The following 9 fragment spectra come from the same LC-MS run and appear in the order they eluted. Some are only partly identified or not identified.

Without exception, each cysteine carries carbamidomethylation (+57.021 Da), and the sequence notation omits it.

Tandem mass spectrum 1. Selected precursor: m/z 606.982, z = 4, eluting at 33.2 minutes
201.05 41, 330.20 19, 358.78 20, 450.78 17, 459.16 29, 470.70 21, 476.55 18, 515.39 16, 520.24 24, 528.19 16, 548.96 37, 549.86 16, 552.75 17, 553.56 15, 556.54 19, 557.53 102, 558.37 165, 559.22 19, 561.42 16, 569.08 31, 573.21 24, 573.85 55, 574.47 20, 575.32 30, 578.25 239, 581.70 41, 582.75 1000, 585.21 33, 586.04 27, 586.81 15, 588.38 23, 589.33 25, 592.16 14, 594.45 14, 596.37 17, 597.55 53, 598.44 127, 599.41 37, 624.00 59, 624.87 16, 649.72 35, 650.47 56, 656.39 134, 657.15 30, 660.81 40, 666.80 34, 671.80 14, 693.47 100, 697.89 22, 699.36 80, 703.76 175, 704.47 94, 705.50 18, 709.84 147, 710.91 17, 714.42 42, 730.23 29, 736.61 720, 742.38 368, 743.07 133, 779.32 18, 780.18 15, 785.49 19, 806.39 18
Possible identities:
#1 AEEEGGS(+79.97)EEEGSDRS(+79.97)PQESKK (moderate)
#2 AEEEGGS(+79.97)EEEGSDRSPQES(+79.97)KK (very weak)
#3 AEEEGGS(+79.97)EEEGS(+79.97)DRSPQESKK (very weak)
Too few site-determining ions to place the modification firmly.
Fragment assignments (first sequence):
mz,ion
582.75,prec-H3PO4(4+)
742.38,y19(3+)
578.25,y9(2+)
709.84,y19-H3PO4(3+)
656.39,y17(3+)
693.47,y18-H2O(3+) or b13(2+)
714.42,y12(2+)
201.05,b2
649.72,y11(2+)
459.16,b4
573.21,b6

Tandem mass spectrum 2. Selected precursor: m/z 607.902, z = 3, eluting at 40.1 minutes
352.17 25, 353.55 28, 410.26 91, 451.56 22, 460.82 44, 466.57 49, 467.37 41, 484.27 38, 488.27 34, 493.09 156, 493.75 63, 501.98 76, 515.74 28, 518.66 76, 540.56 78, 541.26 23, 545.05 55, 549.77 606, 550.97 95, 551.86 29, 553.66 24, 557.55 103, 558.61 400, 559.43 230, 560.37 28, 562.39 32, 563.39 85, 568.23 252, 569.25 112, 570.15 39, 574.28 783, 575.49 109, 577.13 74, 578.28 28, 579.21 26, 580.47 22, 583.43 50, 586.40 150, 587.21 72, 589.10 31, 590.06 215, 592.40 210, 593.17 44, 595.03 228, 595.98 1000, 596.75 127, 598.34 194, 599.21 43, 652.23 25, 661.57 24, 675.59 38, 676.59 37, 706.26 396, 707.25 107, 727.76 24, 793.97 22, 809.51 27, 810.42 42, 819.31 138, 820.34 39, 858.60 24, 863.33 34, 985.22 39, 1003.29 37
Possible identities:
#1 ESS(+79.97)DSTNTTIEDEDAK (very weak)
#2 ES(+79.97)SDSTNTTIEDEDAK (very weak)
#3 ESSDS(+79.97)TNTTIEDEDAK (very weak)
Too few site-determining ions to place the modification firmly.
Fragment assignments (first sequence):
mz,ion
574.28,b11-H3PO4(2+)
549.77,b10-H2O(2+)
558.61,b10(2+)
706.26,y6
568.23,y10(2+) or b5-H2O
493.09,b9-H2O(2+)
819.31,y7
707.25,y6+i
410.26,y7(2+)
577.13,y5
460.82,y8(2+)
820.34,y7+i
1003.29,b9
488.27,b5-H3PO4
589.10,b6-H3PO4
578.28,y5+i

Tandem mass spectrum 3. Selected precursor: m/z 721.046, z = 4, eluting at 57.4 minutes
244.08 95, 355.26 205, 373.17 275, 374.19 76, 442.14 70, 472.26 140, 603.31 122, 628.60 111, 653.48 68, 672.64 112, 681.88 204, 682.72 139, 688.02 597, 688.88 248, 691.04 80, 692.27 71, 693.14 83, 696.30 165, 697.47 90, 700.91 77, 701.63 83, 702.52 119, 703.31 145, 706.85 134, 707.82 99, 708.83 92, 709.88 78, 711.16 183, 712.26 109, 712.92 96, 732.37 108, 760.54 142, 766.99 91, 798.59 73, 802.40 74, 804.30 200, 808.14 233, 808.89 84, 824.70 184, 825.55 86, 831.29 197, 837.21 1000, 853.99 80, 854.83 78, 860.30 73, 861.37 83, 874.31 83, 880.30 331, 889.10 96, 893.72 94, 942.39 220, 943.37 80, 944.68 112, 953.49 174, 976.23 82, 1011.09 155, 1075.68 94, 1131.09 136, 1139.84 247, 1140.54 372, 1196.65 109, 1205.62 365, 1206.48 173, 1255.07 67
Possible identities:
#1 ETQT(+79.97)PLATHQSEEDEEDEEMVEPK (moderate)
#2 ET(+79.97)QTPLATHQSEEDEEDEEMVEPK (very weak)
#3 ETQTPLATHQS(+79.97)EEDEEDEEMVEPK (very weak)
#4 ETQTPLAT(+79.97)HQSEEDEEDEEMVEPK (very weak)
Too few site-determining ions to place the modification firmly.
Fragment assignments (first sequence):
mz,ion
688.02,y17(3+)
1205.62,b20(2+)
373.17,y3
1139.84,b19(2+)
355.26,y3-H2O
804.30,y13(2+) or b7-NH3
824.70,b14(2+)
953.49,b16(2+)
1011.09,b17(2+)
472.26,y4
1131.09,b19-H2O(2+)
603.31,y5
702.52,b12(2+)
1196.65,b20-H2O(2+)
732.37,y6
889.10,b15(2+)
244.08,y2
1075.68,b18(2+)
766.99,b13(2+)
861.37,y7
976.23,y8
374.19,y3+i
442.14,b4-H3PO4
653.48,b12-H3PO4(2+)
1255.07,b21(2+)

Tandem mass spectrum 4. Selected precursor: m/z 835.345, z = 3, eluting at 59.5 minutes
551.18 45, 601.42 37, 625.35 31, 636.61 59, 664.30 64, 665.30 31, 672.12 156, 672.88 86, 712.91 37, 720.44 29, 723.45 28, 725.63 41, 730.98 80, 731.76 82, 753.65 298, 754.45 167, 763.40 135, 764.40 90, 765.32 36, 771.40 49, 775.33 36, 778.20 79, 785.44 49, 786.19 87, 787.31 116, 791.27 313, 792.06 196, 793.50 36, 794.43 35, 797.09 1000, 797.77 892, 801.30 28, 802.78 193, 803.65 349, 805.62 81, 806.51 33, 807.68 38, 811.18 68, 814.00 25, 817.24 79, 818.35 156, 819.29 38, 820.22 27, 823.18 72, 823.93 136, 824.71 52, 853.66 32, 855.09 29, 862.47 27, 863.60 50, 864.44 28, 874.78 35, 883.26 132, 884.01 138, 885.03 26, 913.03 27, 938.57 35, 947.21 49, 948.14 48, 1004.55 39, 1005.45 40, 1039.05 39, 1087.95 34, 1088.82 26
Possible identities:
#1 ESNS(+79.97)NQCVYAAHNSVVIDECK (weak)
#2 ES(+79.97)NSNQCVYAAHNSVVIDECK (weak)
Too few site-determining ions to place the modification firmly.
Fragment assignments (first sequence):
mz,ion
753.65,y13(2+)
672.12,y12(2+)
763.40,y6
883.26,b7-NH3 or y15(2+)
664.30,y5
551.18,y4
665.30,y5+i

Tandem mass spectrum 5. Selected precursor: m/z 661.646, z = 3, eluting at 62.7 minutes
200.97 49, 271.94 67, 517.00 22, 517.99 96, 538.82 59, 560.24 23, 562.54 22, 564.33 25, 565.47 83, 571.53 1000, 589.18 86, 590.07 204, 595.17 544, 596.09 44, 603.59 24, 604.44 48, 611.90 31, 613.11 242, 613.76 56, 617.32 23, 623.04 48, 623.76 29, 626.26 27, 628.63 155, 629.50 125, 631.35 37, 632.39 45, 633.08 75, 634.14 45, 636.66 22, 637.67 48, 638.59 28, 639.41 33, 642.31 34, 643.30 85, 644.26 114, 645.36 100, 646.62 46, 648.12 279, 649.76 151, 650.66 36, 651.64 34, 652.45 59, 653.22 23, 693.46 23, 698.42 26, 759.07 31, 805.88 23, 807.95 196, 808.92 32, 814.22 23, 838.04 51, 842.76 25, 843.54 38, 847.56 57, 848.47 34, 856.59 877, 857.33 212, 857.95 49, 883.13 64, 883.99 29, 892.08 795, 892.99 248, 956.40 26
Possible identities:
#1 AEAPPLQREDS(+79.97)GTFSLGK (weak)
#2 AEAPPLQREDSGTFS(+79.97)LGK (weak)
Too few site-determining ions to place the modification firmly.
Fragment assignments (first sequence):
mz,ion
571.53,y15(3+)
856.59,y15(2+)
892.08,y16(2+)
595.17,y16(3+)
590.07,y11-H3PO4(2+)
807.95,y14(2+)
589.18,b11-H3PO4(2+) or y16-H2O(3+)
565.47,y15-H2O(3+)
652.45,y6
200.97,b2
956.40,y17(2+)
617.32,b12-H3PO4(2+)

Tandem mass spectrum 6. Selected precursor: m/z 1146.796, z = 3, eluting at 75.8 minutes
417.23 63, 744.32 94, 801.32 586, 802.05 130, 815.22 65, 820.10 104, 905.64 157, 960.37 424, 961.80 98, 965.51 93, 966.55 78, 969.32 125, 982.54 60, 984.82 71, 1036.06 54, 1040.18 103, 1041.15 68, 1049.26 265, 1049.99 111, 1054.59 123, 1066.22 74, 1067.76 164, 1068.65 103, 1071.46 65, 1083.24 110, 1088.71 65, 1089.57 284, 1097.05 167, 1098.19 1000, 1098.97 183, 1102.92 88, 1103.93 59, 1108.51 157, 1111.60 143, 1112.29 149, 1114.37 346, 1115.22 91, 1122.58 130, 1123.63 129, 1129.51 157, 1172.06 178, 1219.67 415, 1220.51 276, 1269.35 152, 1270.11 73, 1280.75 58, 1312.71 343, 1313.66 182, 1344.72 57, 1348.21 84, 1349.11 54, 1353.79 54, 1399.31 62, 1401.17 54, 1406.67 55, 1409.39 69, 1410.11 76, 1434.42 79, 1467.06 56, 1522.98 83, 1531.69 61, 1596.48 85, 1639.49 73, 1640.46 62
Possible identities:
#1 LTVEEATASVSEGGGLQGISM(+15.99)KDS(+79.97)DEEDEEDD (weak)
#2 LTVEEATASVSEGGGLQGIS(+79.97)M(+15.99)KDSDEEDEEDD (weak)
Too few site-determining ions to place the modification firmly.
Fragment assignments (first sequence):
mz,ion
960.37,y16-H2O(2+)
1219.67,y22(2+)
1114.37,prec-H3PO4(3+)
1312.71,y24(2+)
905.64,y15(2+)
1269.35,y23(2+)
1111.60,y20(2+)
969.32,y16(2+)
1054.59,y18(2+)
1083.24,y19(2+)
744.32,b7
1348.21,y25(2+)
1434.42,y27(2+)
1639.49,y13
1409.39,b27(2+)
1088.71,b11
1640.46,y13+i
1344.72,b26(2+)

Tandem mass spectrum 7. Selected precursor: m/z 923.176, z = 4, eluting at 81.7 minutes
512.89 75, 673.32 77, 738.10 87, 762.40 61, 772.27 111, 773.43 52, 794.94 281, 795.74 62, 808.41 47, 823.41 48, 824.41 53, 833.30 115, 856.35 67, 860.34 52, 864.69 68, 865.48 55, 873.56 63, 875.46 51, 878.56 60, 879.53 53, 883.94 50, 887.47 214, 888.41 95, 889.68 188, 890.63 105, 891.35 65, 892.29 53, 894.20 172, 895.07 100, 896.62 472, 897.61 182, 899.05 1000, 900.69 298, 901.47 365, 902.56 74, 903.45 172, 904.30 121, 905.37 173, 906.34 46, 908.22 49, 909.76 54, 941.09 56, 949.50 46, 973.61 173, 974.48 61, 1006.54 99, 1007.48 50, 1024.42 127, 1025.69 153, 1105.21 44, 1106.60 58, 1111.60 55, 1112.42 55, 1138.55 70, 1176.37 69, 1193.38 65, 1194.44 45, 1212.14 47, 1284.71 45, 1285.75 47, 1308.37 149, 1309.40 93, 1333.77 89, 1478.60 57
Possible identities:
#1 RAEETGMSSEDDGLPRS(+79.97)PPEMSLLHDVGPGTTIK (strong)
Modifications: phosphorylation on S17
Calculated monoisotopic mass: 3688.6750 Da
Fragment assignments:
mz,ion
899.05,prec-H3PO4(4+)
896.62,y17(2+)
900.69,b17-H3PO4(2+)
794.94,y22(3+)
887.47,y9
889.68,b24(3+)
973.61,b26(3+)
1025.69,b28(3+)
1308.37,b12
1024.42,y10
833.30,y23(3+)
772.27,y8
1006.54,b27(3+) or y10-H2O
888.41,y9+i
1309.40,b12+i
1333.77,b24(2+)
738.10,y20(3+)
673.32,y7
1193.38,b11
1106.60,y20(2+)
1478.60,b14
773.43,y8+i
1194.44,b11+i
1284.71,b24-H3PO4(2+)

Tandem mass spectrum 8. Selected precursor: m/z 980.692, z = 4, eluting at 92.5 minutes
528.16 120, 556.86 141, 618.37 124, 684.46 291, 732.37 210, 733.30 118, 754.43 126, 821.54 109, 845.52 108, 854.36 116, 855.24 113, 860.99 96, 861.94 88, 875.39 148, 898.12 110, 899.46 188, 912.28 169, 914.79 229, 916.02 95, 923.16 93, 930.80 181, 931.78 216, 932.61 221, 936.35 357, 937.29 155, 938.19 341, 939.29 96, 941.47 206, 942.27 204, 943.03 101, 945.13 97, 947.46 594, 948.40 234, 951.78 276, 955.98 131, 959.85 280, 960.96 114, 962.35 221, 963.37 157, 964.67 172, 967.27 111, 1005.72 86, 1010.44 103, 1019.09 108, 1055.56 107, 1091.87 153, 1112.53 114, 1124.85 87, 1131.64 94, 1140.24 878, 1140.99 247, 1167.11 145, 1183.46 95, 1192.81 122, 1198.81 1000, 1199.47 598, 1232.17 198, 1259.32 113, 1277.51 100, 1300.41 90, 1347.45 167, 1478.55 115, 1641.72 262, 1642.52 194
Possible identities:
#1 TFQQIQEEEDDDYPGSYS(+79.97)PQDPSAGPLLTEELIK (weak)
#2 TFQQIQEEEDDDYPGSY(+79.97)SPQDPSAGPLLTEELIK (very weak)
#3 TFQQIQEEEDDDYPGS(+79.97)YSPQDPSAGPLLTEELIK (very weak)
Too few site-determining ions to place the modification firmly.
Fragment assignments (first sequence):
mz,ion
1140.24,y21(2+)
938.19,y17(2+)
684.46,y13(2+)
1641.72,b13
732.37,y6
1091.87,y20(2+)
875.39,b7
556.86,y10(2+)
618.37,b5
733.30,y6+i
1478.55,b12
1112.53,y10
845.52,y7
1055.56,y9

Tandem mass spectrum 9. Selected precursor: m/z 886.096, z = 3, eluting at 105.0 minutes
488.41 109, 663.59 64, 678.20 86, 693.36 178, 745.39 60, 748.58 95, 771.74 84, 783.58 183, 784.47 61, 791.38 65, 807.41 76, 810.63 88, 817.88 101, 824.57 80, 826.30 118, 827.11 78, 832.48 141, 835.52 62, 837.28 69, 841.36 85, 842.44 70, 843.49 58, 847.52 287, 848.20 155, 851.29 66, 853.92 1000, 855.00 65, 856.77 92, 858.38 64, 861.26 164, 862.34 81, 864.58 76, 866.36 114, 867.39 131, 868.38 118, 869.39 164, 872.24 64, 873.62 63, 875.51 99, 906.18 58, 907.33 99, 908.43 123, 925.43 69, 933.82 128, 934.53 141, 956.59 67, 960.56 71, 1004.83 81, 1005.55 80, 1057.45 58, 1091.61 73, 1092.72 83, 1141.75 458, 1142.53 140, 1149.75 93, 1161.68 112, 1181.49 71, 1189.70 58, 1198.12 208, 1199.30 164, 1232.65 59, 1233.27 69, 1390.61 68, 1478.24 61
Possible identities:
#1 VS(+79.97)PVNDVDVGVYQLMQSEQLLSR (strong)
Modifications: phosphorylation on S2
Calculated monoisotopic mass: 2655.2615 Da
Fragment assignments:
mz,ion
853.92,prec-H3PO4(3+)
1141.75,b20(2+)
1198.12,b21(2+)
783.58,b14(2+)
693.36,b7-H3PO4
832.48,y7
933.82,y16(2+)
826.30,y14(2+)
1161.68,b11
488.41,y4
907.33,b17-H3PO4(2+) or b9-H3PO4
748.58,y12(2+)
678.20,b13-H3PO4(2+)
1092.72,b20-H3PO4(2+)
1005.55,b9
1091.61,y9
960.56,y8
956.59,b17(2+)
791.38,b7
745.39,y6
1232.65,b22-H2O(2+)

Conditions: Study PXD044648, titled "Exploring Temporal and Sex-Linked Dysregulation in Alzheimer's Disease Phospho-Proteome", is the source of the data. The sample is from Mus musculus. Global hippocampal phosphoproteome profiling of the 5XFAD familial Alzheimer's disease mouse model versus wild-type mice across three ages (three, six and nine months) with equal numbers of males and females. These runs belong to the nine-month time point. Recorded for this sample: material: hippocampus; time: 9 months of age; extract: TiO2-enriched phosphopeptides. Protease for the digest: trypsin. Mass spectrometer LTQ Orbitrap Elite, fragmentation CID. MS2 resolution: low (0.5 m/z tolerance).